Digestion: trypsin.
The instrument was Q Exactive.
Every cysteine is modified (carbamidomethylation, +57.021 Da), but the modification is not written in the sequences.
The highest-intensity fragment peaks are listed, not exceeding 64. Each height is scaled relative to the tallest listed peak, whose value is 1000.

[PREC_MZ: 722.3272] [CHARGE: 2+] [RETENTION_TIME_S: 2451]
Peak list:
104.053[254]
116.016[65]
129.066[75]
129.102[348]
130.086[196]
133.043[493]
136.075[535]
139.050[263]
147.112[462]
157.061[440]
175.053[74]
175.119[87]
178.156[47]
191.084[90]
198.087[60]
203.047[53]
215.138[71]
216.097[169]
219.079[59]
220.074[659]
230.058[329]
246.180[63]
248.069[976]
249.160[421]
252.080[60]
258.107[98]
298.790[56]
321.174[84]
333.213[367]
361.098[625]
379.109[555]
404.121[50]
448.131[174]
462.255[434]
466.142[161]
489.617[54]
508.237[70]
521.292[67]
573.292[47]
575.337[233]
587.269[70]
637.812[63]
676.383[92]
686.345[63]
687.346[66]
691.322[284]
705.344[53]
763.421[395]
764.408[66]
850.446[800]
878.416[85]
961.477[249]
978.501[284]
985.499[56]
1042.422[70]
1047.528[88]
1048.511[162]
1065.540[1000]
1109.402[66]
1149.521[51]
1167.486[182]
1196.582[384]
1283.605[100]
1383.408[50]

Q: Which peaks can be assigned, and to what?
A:
mz,ion
147.112,y1
246.180,y2
333.213,y3
462.255,y4
575.337,y5
676.383,y6
763.421,y7
850.446,y8
978.501,y9
1065.540,y10
1196.582,y11
1283.605,y12
248.069,b2
379.109,b3
466.142,b4
129.102,y1-H2O
130.086,y1-NH3
961.477,y9-NH3
1047.528,y10-H2O
1048.511,y10-NH3
230.058,b2-H2O
361.098,b3-H2O
448.131,b4-H2O
133.043,a1
220.074,a2
191.084,int(SM-CO)
198.087,int(SQ-H2O)
215.138,int(TI)
216.097,int(SQ)
219.079,int(SM)
104.053,imm. M

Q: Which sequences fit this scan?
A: CSMSQSSTIESVK
Reliability: confident, 99%